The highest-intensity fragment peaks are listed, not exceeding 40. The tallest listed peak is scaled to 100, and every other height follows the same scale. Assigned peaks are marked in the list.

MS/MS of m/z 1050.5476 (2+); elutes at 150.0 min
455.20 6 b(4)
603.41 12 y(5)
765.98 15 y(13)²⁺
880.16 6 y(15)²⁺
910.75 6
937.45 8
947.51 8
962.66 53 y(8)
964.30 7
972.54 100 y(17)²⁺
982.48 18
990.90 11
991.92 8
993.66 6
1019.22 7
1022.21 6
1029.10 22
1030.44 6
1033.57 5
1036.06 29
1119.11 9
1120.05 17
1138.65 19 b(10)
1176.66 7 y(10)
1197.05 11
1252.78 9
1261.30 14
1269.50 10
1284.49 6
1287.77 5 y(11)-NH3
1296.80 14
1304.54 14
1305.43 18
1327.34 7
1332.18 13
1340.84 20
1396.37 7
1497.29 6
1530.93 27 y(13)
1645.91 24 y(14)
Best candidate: (carb)-LGQIDPEQDVPYVLETIK
Match confidence: 35%
Runners-up: another sequence or form (65%)
Neutral mass: 2099.081 Da

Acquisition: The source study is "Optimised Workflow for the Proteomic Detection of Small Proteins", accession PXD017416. The sample was prepared from Bacillus subtilis subsp. subtilis str. 168. Sample conditions: strain: 168 trp+; material: cells; extract: Lys-C digest; method: LTQ Orbitrap Elite, CID. Fragmented by CID. Expect fragment mass errors of up to 0.5 m/z.